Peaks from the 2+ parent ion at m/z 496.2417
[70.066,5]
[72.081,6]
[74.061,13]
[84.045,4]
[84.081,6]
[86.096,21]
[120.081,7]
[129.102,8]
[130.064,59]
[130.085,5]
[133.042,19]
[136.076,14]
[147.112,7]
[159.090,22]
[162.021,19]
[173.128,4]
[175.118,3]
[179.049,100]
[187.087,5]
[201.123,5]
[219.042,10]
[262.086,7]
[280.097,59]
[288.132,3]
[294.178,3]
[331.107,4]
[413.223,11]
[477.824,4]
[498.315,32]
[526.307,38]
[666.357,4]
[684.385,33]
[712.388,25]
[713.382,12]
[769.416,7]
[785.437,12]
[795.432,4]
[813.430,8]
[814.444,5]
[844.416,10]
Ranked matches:
* RGAAGIWTC[Carbamidomethyl]	secure
PTMs: carbamidomethylation on C9; Formula: C42H66N14O12S; Monoisotopic mass: 990.4705 Da; Cleavages seen: 4 of 8; Protein match: Large ribosomal subunit protein eL43A (RPL43A, P0CX25); Cleavage: one end was not made by the enzyme
Identified fragments: 179.049 [y1]; 280.097 [y2]; 413.223 [b5]; 526.307 [b6]; 712.388 [b7]; 813.430 [b8]; 262.086 [y2-H2O]; 795.432 [b8-H2O]; 498.315 [a6]; 785.437 [a8]; 288.132 [int. WT]; 74.061 [immonium T]; 86.096 [immonium L/I]; 133.042 [immonium C(cam)]; 159.090 [immonium W]

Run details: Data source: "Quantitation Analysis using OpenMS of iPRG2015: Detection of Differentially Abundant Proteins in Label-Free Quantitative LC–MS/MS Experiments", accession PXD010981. Organism(s): Saccharomyces cerevisiae. Experimental condition: strain: S288c (ATCC 204508); material: tryptic digest of whole cells with spiked-in protein digests; spike-in mixture: sample 1. Digested with trypsin. Run on Q Exactive, fragmented with HCD.